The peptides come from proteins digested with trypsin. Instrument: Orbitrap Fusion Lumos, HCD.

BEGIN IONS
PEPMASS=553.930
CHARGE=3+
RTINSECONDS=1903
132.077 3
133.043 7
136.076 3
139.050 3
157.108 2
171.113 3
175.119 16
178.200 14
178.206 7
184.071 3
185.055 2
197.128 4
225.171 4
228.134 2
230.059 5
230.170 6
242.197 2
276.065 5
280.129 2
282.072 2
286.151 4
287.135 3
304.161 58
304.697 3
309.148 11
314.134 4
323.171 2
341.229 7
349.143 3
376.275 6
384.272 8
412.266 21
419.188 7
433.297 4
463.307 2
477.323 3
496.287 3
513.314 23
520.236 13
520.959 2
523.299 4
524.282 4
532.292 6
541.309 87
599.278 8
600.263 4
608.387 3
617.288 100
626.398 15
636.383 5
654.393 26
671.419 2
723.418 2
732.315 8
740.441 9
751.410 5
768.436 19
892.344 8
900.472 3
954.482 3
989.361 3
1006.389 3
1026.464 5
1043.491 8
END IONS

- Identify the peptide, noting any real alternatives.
  RIAAELNC(cam)DPTDER
Assignment confidence: almost certain, 99%

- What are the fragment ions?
  133.043 (C(cam) immonium); 157.108 (y1-H2O); 175.119 (y1); 228.134 (int(LN)); 242.197 (a2); 276.065 (int(C(cam)D)); 286.151 (y2-H2O); 287.135 (y2-NH3); 304.161 (y2); 309.148 (y5++); 314.134 (int(DPT)); 341.229 (b3); 384.272 (a4); 412.266 (b4); 419.188 (y3); 513.314 (a5); 520.236 (y4); 523.299 (b5-H2O); 524.282 (b5-NH3); 541.309 (b5); 599.278 (y5-H2O); 600.263 (y5-NH3); 617.288 (y5); 626.398 (a6); 636.383 (b6-H2O); 654.393 (b6); 732.315 (y6); 740.441 (a7); 751.410 (b7-NH3); 768.436 (b7); 892.344 (y7); 989.361 (y8-NH3); 1006.389 (y8); 1026.464 (b9-NH3); 1043.491 (b9)

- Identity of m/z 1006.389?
  m/z 1006.389 is assigned as y8, that is, the last 8 residues (NCDPTDER), charge 1+.

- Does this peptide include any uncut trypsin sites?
  1: after R1.